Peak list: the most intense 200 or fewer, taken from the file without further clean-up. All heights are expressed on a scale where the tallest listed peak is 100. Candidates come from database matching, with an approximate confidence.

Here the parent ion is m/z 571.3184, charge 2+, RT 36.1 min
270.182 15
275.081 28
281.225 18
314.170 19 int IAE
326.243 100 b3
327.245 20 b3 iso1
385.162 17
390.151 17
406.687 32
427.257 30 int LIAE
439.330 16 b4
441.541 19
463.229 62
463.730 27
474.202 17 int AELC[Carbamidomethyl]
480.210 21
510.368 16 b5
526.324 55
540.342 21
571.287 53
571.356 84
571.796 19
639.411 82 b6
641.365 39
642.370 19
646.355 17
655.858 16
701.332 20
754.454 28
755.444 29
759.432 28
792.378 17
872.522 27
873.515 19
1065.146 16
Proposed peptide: VLLIAELC[Carbamidomethyl]NP (prob. 0.99)
Mods: carbamidomethylation on C8 | Molecular formula: C51H88N12O15S | Precursor mass error: +0.8 ppm | Backbone bonds with an ion: 4 of 9

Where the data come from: The biological source of the sample is Myxococcus xanthus DK 1622. Recorded for this sample: strain: DK1622 background; material: cells. Digest: trypsin. Tandem mass spectra were obtained on Orbitrap Exploris 480 by means of HCD fragmentation.